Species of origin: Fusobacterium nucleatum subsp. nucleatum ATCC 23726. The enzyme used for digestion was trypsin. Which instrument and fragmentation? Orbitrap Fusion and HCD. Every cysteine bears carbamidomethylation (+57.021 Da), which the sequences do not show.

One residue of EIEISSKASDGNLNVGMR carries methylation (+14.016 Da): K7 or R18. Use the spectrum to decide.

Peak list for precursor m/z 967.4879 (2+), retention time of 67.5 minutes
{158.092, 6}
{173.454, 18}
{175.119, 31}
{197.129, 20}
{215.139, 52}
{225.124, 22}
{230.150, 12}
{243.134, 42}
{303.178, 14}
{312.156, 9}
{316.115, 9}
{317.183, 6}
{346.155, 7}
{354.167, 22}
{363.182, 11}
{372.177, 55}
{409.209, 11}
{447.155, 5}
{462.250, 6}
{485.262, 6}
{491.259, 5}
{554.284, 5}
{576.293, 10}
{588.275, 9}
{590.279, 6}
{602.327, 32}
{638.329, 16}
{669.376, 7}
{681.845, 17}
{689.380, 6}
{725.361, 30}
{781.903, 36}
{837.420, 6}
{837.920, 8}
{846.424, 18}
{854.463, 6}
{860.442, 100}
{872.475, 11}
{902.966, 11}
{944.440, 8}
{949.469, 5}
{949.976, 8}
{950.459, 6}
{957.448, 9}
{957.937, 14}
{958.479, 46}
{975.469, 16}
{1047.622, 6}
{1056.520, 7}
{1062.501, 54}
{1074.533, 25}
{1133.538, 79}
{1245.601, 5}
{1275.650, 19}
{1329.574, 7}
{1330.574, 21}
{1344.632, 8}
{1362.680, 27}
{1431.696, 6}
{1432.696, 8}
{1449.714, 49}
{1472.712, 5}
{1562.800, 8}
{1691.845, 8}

The position is K7, as in EIEISSK(+14.02)ASDGNLNVGMR. What is seen for y8 at 860.442, y10 at 1062.501 and y11 at 1133.538 fits K7 and does not fit R18.

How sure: high
What each peak is: 175.119: y1, 363.182: y3, 462.250: y4, 576.293: y5, 689.380: y6, 860.442: y8, 975.469: y9, 1062.501: y10, 1133.538: y11, 1275.650: y12, 638.329: y12^2+, 1362.680: y13, 681.845: y13^2+, 1449.714: y14, 725.361: y14^2+, 1562.800: y15, 781.903: y15^2+, 1691.845: y16, 846.424: y16^2+, 902.966: y17^2+, 243.134: b2, 372.177: b3, 485.262: b4, 872.475: b8, 1074.533: b10, 1245.601: b12, 1472.712: b14, 158.092: y1-17, 346.155: y3-17, 1431.696: y14-18, 1432.696: y14-17, 837.420: y16-18^2+, 225.124: b2-18, 354.167: b3-18, 554.284: b5-18, 854.463: b8-18, 1056.520: b10-18, 215.139: a2, 958.479: parent-18^2+, 230.150: int SK(+14.02), 317.183: int SSK(+14.02), 837.920: y16-18^2+ M+1